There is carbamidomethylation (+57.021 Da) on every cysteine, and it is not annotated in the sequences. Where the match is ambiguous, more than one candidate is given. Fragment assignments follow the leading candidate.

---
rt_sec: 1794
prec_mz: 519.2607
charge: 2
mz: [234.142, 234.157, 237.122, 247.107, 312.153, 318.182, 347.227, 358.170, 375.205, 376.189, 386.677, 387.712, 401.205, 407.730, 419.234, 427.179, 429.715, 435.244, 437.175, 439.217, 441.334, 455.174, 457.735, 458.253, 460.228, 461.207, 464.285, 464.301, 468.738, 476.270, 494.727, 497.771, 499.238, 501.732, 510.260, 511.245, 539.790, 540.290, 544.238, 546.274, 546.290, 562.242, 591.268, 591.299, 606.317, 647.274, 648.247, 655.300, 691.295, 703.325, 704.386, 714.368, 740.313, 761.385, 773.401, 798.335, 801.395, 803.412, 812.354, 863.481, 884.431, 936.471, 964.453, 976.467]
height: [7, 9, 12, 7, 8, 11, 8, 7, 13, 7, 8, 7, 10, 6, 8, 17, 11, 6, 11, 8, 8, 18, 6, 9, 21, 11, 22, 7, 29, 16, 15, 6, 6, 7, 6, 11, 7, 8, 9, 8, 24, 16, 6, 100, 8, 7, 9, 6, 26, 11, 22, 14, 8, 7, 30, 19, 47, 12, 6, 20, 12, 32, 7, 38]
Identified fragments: 234.142 (y2 +SK), 347.227 (y3 +L), 476.270 (y4 +E), 591.299 (y5 +D), 704.386 (y6 +L), 773.401 (y7 +S[Dehydrated]), 936.471 (y8 +Y), 468.738 (y8++), 562.242 (b5), 691.295 (b6 +E), 458.253 (y4-H2O), 460.228 (y8-NH3++), 247.107 (b2-H2O), 544.238 (b5-H2O), 237.122 (a2), 510.260 (parent-H2O++), 427.179 (int(S[Dehydrated]LDE))
Best hit: TYS[Dehydrated]LDELSK
Confidence in the match: high, 85%
Competing matches: anything else (very low, 15%)
PTMs: dehydration on S3; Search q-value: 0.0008; Protein match: Type I secretion protein CdzA, transmembrane ATPase/peptidase (cdzA, A0A0H3C646); Species: Caulobacter vibrioides

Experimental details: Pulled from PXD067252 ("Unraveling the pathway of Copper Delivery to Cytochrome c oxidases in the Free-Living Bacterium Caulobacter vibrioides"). Sample source (organism): Caulobacter vibrioides NA1000. The digestion used trypsin. MS instrument: timsTOF Pro.